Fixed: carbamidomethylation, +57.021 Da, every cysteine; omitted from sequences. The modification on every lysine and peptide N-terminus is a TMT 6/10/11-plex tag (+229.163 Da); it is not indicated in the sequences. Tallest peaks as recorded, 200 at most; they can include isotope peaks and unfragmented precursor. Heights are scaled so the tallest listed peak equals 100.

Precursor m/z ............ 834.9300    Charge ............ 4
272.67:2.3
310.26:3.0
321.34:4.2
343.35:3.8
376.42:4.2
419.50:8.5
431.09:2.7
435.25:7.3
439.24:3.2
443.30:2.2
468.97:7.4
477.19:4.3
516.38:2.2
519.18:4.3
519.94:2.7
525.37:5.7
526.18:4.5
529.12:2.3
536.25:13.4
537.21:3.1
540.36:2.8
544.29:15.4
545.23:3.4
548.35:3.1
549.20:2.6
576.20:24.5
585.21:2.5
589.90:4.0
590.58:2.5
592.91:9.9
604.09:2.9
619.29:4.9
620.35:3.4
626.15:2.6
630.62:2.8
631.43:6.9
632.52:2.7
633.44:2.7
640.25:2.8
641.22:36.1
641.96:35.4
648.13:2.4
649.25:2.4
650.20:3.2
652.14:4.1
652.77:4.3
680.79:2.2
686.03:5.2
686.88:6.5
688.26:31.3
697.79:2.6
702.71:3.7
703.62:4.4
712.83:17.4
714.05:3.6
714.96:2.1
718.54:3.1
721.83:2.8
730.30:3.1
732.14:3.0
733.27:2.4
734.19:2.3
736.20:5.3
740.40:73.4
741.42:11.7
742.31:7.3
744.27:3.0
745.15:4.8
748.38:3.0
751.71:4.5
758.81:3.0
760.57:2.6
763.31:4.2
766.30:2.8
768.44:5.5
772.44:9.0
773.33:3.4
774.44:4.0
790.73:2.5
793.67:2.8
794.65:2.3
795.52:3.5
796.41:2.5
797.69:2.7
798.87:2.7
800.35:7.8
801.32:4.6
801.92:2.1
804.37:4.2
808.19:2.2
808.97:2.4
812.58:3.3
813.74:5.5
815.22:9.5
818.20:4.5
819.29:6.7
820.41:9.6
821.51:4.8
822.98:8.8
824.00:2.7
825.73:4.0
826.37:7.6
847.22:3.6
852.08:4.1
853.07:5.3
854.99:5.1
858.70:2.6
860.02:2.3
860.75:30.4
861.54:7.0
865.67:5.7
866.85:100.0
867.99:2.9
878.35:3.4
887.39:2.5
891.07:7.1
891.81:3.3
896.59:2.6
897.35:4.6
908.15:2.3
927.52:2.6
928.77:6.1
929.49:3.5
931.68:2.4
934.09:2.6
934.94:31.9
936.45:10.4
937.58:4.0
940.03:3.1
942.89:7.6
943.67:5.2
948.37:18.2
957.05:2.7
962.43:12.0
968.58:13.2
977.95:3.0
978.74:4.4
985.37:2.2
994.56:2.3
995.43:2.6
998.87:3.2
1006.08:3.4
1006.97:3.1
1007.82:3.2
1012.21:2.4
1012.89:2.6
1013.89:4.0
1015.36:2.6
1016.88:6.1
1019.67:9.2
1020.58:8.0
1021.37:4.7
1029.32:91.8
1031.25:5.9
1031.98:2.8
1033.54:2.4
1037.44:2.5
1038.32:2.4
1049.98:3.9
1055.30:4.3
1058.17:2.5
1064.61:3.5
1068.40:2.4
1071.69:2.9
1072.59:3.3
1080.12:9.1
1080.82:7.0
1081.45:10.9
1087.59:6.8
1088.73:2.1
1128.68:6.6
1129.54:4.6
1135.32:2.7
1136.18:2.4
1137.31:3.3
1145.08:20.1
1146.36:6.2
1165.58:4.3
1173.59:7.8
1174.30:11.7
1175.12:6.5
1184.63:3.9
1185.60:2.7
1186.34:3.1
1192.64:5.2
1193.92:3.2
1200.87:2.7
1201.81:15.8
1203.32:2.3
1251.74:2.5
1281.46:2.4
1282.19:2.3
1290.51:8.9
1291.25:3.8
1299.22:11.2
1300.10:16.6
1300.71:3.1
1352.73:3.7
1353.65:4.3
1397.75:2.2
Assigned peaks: none made
Match: no confident match

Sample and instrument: The sample comes from Homo sapiens. Experimental condition: material: cells (streptavidin-enriched proximity-labeled proteins); genotype: doxycycline-inducible AT1R-APEX overexpression; extract: biotin-streptavidin enrichment; method: TMT multiplexed labeling, Orbitrap. Proteins were subjected to digestion with trypsin. Fragmentation mode: CID. Fragment masses are of low resolution, good to about 0.5 m/z.